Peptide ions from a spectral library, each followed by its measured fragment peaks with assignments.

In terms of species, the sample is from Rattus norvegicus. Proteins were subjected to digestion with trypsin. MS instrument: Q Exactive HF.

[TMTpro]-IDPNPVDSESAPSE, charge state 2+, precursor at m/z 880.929
110.071	30	?
138.055	26	?
148.061	25	y1
157.097	103	internal-PS-CO
167.082	27	internal-PS-H2O
169.134	60	?
175.119	31	?
185.092	211	internal-PS
212.103	28	internal-PN
217.082	36	y2-H2O
230.170	44	?
235.093	215	y2
286.105	28	?
305.215	64	tag ion
312.156	138	internal-PVD
314.135	46	y3-H2O
323.225	27	?
332.146	699	y3
376.194	108	?
381.177	30	?
390.304	50	a1
399.188	23	internal-PVDS
403.183	50	y4
418.299	137	b1
440.283	65	?
451.320	29	?
468.277	134	?
523.251	27	internal-PNPVD
533.326	514	b2
597.253	29	?
603.348	31	?
630.379	47	b3
631.340	36	?
632.345	61	?
677.379	36	?
716.427	57	a4
744.422	999	b4
776.448	43	?
841.475	88	b5
874.426	53	?
887.466	35	?
912.547	39	a6
940.544	63	b6
941.546	73	b6 isotope
961.458	26	?
1038.544	46	b7-NH3
1055.570	177	b7
1130.550	190	?
1142.601	41	b8
1271.646	70	b9
1293.613	93	?
1340.667	73	b10-H2O
1358.678	103	b10
1401.721	36	a11
1411.703	68	b11-H2O
1429.718	58	b11
1447.610	43	?
1456.674	26	?
1531.720	25	?
1583.726	48	?
1587.739	50	?
1600.746	241	?
1604.760	407	?
1760.875	300	?
Match confidence: secure, 99%

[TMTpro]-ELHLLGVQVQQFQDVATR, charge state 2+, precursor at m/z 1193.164
110.071	15	imm H
138.055	53	?
168.065	18	?
175.119	54	y1
186.076	15	?
204.086	41	?
230.170	29	?
233.180	11	?
251.150	24	?
276.167	15	y2
305.214	20	tag ion
347.204	36	y3
364.234	15	internal-LHL
366.139	11	?
406.262	40	a1
434.257	217	b1
446.272	176	y4
519.347	32	a2
547.341	181	b2
561.299	27	y5
656.405	109	a3
684.400	355	b3
689.357	24	y6
769.489	62	a4
797.484	257	b4
836.425	40	y7
882.572	21	a5
895.483	15	?
910.568	183	b5
964.483	46	y8
967.589	95	b6
1008.567	16	?
1038.663	27	a7
1066.658	98	b7
1075.520	20	y9-NH3
1092.543	74	y9
1195.719	48	?
1293.784	54	b9
1302.650	31	y11-NH3
1320.672	149	?
1419.741	64	?
1421.842	13	b10
1422.846	28	?
1458.740	18	y13-NH3
1476.762	376	?
1549.901	18	b11
1571.824	20	y14-NH3
1589.847	321	?
1702.931	196	?
1746.932	11	?
1784.930	14	?
1839.990	146	?
1941.059	62	?
1953.073	70	?
2040.125	13	?
2208.172	11	?
2213.182	26	?
2226.190	87	?
2230.202	210	?
2257.183	12	?
2323.357	17	?
2342.301	13	?
2368.302	139	?
2386.323	999	?
Match confidence: secure, 99%

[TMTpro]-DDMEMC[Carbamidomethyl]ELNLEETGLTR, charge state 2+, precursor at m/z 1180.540
138.055	31	?
175.119	39	y1
204.087	20	?
230.170	27	?
233.180	14	?
259.140	12	y2-NH3
305.215	15	tag ion
407.156	12	?
420.241	55	b1
446.272	18	y4
451.320	12	?
490.194	20	?
508.204	15	?
508.341	12	?
535.268	106	b2
547.320	61	y5
621.233	10	?
666.309	34	b3
676.363	59	y6
767.357	19	a4
795.352	84	b4
805.406	31	y7
805.475	27	?
900.479	12	y8-H2O
918.489	30	y8
926.392	53	b5
1015.504	16	y9-NH3
1032.533	45	y9
1058.427	11	a6
1086.423	30	b6
1124.456	10	?
1145.617	67	y10
1187.471	11	a7
1215.465	68	b7
1265.638	19	?
1274.659	33	y11
1328.549	46	b8
1434.690	55	y12
1442.592	42	b9
1555.665	15	?
1555.676	12	b10
1565.731	80	y13
1684.718	16	b11
1694.774	35	y14
1813.765	11	b12
1825.813	102	y15
1923.816	11	y16-NH3
1940.840	59	y16
2130.908	10	?
2181.919	25	?
2186.932	41	?
2199.939	142	?
2203.951	35	?
2204.954	101	?
2228.931	13	?
2316.049	29	?
2342.057	113	?
2360.073	999	precursor
Match confidence: secure, 99%

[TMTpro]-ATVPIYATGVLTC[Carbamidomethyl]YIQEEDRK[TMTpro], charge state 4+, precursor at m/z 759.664
136.076	653	imm Y
183.149	91	internal-PI-CO
207.113	30	internal-YA-CO
211.144	61	internal-PI
212.103	33	?
230.170	35	?
235.107	33	internal-YA
258.145	29	internal-TGV
305.214	31	tag ion
318.145	61	?
374.207	48	internal-PIY
376.251	46	b1
451.320	52	y1
459.288	32	b2-H2O
477.299	144	b2
528.282	30	?
548.373	78	a3
558.357	99	b3-H2O
575.365	33	?
576.367	873	b3
607.421	105	y2
673.420	276	b4
717.466	29	?
722.448	31	y3
785.502	32	?
786.504	999	b5
921.572	31	a6
949.567	320	b6
980.532	46	y5
1020.604	134	b7
1091.569	38	y6-NH3
1103.642	91	b8-H2O
1108.592	103	y6
1121.652	34	b8
1160.663	175	b9-H2O
1178.674	34	b9
1221.676	108	y7
1304.836	35	?
1384.739	136	y8
1387.645	34	?
1417.920	61	?
1474.954	30	?
1485.681	43	?
1489.694	81	?
1518.968	85	?
1544.769	373	y9
1598.764	35	?
1602.780	76	?
1637.869	77	?
1645.816	778	y10
1736.937	70	?
1740.888	59	y11-H2O
1754.854	34	?
1758.880	36	?
1758.900	657	y11
1857.969	183	y12
1896.975	42	y13-H2O
1914.990	404	y13
1998.026	55	y14-H2O
2016.038	273	y14
2069.064	79	y15-H2O
2087.076	142	y15
2232.128	71	y16-H2O
2250.138	75	y16
Match confidence: secure, 99%

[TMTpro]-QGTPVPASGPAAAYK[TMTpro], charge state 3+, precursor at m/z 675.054
110.071	65	?
141.102	157	?
155.081	57	?
169.097	196	?
169.133	50	?
226.119	63	internal-GPA
230.170	68	?
238.119	43	internal-GTP-H2O
240.134	89	internal-PAA
256.130	83	internal-GTP
295.142	198	?
305.214	82	tag ion
311.172	52	internal-PAAA
313.151	105	internal-PASG
323.225	48	?
366.180	58	?
384.188	45	?
388.289	41	?
433.273	137	b1
451.320	522	y1
453.246	62	?
463.230	58	?
481.240	96	internal-PASGPA
490.295	89	b2
524.285	44	?
552.278	122	?
563.347	97	a3
573.332	245	b3-H2O
591.342	700	b3
614.383	789	y2
623.315	63	?
626.394	41	?
644.368	55	?
670.385	116	b4-H2O
685.421	682	y3
688.395	45	b4
756.458	145	y4
757.461	227	?
759.469	379	a5
770.453	38	?
787.463	581	b5
788.466	999	?
828.498	81	?
885.519	54	?
919.400	41	?
924.549	42	y6
925.551	208	?
955.554	38	b7
956.557	124	?
982.573	57	?
1043.589	115	?
1069.605	70	?
1082.599	115	?
1093.621	70	?
1100.610	301	?
1173.546	50	?
1177.561	107	?
1190.563	245	?
1195.580	470	?
1223.576	45	?
1237.694	122	?
1333.689	100	?
1351.703	949	?
2026.174	62	?
Match confidence: secure, 99%